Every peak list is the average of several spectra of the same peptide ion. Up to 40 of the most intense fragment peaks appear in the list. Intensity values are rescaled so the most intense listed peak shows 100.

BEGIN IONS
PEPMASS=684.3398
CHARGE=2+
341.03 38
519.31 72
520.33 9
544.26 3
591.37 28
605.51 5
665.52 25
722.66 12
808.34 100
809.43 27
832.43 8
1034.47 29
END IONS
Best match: DAM[Oxidation]ILSTTGSDIK
Assignment confidence: strong, 90%
Modifications: oxidation on M3; Monoisotopic mass: 1366.6650 Da; Intensity explained: 75%; From protein: Proliferating cell nuclear antigen 2 (PCNA2, Q7KQJ9); Taxon: Plasmodium falciparum; Order not fixed by the main ion series: D1-A2, S6-T8, G9-K13
Labelled peaks:
mz,ion
808.34,y8
519.31,y5
1034.47,y10
591.37,y11^2
809.43,y8 iso1
520.33,y5 iso1

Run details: The sample originates from Plasmodium falciparum. Ions fragmented via CID. The fragment scans are low resolution (about ±0.5 m/z).